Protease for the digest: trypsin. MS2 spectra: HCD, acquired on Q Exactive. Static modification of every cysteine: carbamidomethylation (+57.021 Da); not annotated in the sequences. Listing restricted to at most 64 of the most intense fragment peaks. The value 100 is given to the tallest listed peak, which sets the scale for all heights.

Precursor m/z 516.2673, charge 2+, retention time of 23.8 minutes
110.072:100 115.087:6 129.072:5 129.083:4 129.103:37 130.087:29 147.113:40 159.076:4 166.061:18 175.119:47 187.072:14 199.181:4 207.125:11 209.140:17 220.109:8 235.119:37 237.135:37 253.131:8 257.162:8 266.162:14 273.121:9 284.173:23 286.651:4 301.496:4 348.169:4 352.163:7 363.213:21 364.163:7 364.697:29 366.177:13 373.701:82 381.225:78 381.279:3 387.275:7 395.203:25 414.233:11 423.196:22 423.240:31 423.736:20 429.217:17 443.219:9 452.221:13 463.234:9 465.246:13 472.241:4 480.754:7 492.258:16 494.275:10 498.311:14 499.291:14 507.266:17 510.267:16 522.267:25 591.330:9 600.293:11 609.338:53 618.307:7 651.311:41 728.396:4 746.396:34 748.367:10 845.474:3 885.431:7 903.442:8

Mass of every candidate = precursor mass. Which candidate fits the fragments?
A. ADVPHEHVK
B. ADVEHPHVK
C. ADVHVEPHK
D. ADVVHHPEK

Best fit: C
How many b and y ions match? 9 for A, 9 for B, 17 for C and 11 for D.

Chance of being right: 99%
Annotation:
- 110.072: immonium H
- 129.103: y1-H2O
- 130.087: y1-NH3
- 147.113: y1
- 159.076: a2
- 187.072: b2
- 207.125: PH-CO internal
- 209.140: VH-CO internal
- 235.119: PH internal
- 237.135: VH internal
- 266.162: y2-H2O
- 284.173: y2
- 348.169: HVE-H2O internal
- 352.163: DVH internal
- 363.213: y3-H2O
- 364.163: EPH internal
- 364.697: y6-H2O²⁺
- 366.177: HVE internal
- 373.701: y6²⁺
- 381.225: y3
- 395.203: a4
- 414.233: y7-H2O²⁺
- 423.196: b4
- 423.240: y7²⁺
- 443.219: b8²⁺
- 463.234: HVEP internal
- 465.246: VHVE internal
- 472.241: y8-NH3²⁺
- 480.754: y8²⁺
- 492.258: y4-H2O
- 494.275: a5
- 507.266: parent-H2O²⁺
- 510.267: y4
- 522.267: b5
- 591.330: y5-H2O
- 609.338: y5
- 651.311: b6
- 728.396: y6-H2O
- 746.396: y6
- 748.367: b7
- 845.474: y7
- 885.431: b8